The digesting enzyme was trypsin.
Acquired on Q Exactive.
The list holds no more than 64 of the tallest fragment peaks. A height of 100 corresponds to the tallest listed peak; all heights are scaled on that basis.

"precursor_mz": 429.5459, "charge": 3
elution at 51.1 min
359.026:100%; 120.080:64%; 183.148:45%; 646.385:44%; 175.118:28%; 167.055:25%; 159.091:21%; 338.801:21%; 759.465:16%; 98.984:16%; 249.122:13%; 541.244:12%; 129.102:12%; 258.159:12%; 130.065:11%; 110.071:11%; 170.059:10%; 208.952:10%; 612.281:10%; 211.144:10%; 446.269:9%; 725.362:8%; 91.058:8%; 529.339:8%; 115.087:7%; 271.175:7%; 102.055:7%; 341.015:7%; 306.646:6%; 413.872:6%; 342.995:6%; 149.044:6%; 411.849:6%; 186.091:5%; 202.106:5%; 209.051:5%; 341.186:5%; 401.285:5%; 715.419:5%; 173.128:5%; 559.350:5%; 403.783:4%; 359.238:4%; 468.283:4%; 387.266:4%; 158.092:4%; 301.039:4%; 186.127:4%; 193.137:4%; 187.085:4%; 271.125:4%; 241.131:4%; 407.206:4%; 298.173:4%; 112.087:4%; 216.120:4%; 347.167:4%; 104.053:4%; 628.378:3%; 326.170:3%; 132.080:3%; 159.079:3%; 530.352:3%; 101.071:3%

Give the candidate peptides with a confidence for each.
FEWVLAGHGDR, 0.99

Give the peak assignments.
{"175.118": "y1", "347.167": "y3", "541.244": "y5", "271.125": "y5++", "612.281": "y6", "306.646": "y6++", "725.362": "y7", "158.092": "y1-NH3", "249.122": "a2", "102.055": "imm E", "110.071": "imm H", "112.087": "imm R-NH3", "120.080": "imm F", "159.091": "imm W"}

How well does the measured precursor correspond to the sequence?
We calculate m/z 429.5474, so the error is -3.5 ppm.